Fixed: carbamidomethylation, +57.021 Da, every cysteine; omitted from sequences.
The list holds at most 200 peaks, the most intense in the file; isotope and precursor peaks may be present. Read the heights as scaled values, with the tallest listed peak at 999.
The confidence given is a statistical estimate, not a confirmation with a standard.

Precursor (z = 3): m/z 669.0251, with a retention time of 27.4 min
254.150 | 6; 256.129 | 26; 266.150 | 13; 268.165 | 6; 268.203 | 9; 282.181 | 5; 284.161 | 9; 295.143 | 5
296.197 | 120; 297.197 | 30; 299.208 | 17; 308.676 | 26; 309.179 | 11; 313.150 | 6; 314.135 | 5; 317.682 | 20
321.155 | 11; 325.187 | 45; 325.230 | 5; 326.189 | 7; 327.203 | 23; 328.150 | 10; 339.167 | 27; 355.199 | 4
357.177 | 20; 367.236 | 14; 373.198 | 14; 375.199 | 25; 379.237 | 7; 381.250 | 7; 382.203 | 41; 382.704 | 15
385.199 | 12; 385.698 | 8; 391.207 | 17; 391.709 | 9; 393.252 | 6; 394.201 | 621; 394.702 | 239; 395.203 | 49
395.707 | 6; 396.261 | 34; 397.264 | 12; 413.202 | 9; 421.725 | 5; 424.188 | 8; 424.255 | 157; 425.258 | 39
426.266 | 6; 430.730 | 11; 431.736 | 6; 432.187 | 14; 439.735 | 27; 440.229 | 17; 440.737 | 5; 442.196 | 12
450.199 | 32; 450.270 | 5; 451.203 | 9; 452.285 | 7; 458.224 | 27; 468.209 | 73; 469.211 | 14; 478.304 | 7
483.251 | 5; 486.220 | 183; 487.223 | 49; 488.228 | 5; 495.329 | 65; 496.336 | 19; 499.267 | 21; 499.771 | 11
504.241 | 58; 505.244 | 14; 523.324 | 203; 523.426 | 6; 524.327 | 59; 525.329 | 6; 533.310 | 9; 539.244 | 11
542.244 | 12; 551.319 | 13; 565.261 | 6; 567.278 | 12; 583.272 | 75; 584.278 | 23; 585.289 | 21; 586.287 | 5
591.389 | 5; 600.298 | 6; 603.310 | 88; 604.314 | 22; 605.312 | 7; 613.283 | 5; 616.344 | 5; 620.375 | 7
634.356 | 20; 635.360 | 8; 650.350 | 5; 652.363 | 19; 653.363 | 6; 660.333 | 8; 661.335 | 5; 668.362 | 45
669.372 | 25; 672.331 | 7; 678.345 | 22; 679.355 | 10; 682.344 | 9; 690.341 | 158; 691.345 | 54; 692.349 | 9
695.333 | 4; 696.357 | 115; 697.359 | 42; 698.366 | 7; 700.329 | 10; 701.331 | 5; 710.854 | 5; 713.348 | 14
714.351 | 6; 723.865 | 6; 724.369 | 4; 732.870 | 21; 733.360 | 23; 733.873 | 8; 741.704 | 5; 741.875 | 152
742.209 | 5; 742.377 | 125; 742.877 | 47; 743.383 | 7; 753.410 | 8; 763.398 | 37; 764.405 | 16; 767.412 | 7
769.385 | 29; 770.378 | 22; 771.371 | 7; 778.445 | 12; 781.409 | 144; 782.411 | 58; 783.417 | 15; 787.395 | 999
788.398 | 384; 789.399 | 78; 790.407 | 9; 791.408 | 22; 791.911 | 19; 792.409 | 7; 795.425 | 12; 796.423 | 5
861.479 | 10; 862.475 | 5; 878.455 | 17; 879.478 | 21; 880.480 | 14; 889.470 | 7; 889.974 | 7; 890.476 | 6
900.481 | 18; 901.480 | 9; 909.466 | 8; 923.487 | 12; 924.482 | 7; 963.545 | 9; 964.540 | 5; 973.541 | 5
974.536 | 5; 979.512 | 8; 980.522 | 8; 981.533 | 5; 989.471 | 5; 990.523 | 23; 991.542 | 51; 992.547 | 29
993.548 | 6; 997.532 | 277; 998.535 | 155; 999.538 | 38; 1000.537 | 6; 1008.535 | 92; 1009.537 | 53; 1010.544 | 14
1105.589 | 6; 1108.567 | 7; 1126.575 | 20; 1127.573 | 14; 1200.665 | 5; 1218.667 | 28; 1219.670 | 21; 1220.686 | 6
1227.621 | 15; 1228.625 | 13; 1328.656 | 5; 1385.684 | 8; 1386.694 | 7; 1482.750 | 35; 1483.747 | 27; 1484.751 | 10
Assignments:
internal GVP 254.150
internal PGT 256.129
internal PSV-H2O 266.150
internal PSV 284.161
internal VPV 296.197
internal VPV isotope 297.197
b4 325.187
b4 isotope 326.189
internal TEP 328.150
internal VPGT 355.199
internal PGTT 357.177
y3 375.199
y7-H2O++ 385.199
y7-H2O++ isotope 385.698
internal PVVP 393.252
y7++ 394.201
y7++ isotope 394.702
y7++ 2nd isotope 395.203
y7++ 3rd isotope 395.707
a5 396.261
a5 isotope 397.264
internal PSVE 413.202
b5 424.255
b5 isotope 425.258
internal PVVPG 450.270
internal PGTTE 486.220
internal PGTTE isotope 487.223
internal PGTTE 2nd isotope 488.228
a6 495.329
a6 isotope 496.336
y9++ 499.267
y9++ isotope 499.771
y4 504.241
y4 isotope 505.244
b6 523.324
b6 isotope 524.327
b6 2nd isotope 525.329
internal PSVEE 542.244
internal PVVPGT 551.319
internal PGTTEP 583.272
internal PGTTEP isotope 584.278
y5 603.310
y5 isotope 604.314
y5 2nd isotope 605.312
internal PSVEEA 613.283
b7 620.375
y6-H2O 672.331
y6 690.341
y6 isotope 691.345
y6 2nd isotope 692.349
y14-H2O++ 732.870
y14-NH3++ 733.360
y14++ 741.875
y14++ isotope 742.377
y14++ 2nd isotope 742.877
y14++ 3rd isotope 743.383
y7-H2O 769.385
b9 778.445
y7 787.395
y7 isotope 788.398
y7 2nd isotope 789.399
y7 3rd isotope 790.407
y15++ 791.408
y15++ isotope 791.911
y15++ 2nd isotope 792.409
b10-H2O 861.479
b10-H2O isotope 862.475
y17++ 889.470
y17++ isotope 889.974
y17++ 2nd isotope 890.476
y8 900.481
y8 isotope 901.480
y9-H2O 979.512
y9-H2O isotope 980.522
y9-H2O 2nd isotope 981.533
b11-H2O 990.523
y9 997.532
y9 isotope 998.535
y9 2nd isotope 999.538
y9 3rd isotope 1000.537
b11 1008.535
b11 isotope 1009.537
b11 2nd isotope 1010.544
b12 1105.589
y10-H2O 1108.567
y10 1126.575
y10 isotope 1127.573
b13-H2O 1200.665
b13 1218.667
b13 isotope 1219.670
y11 1227.621
y11 isotope 1228.625
y13 1385.684
y13 isotope 1386.694
y14 1482.750
y14 isotope 1483.747
y14 2nd isotope 1484.751
Ranking:
1. AGVPVVPGTTEPIPSVEEAR (prob. 0.99)
Calculated monoisotopic mass: 2004.0528 Da; Explained intensity: 77%; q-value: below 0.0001; Organism: Myxococcus xanthus

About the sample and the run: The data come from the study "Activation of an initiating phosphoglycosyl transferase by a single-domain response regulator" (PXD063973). organism=Myxococcus xanthus DK 1622. Proteolysis was carried out with trypsin. The instrument in this experiment was Orbitrap Exploris 480; ions were fragmented by HCD.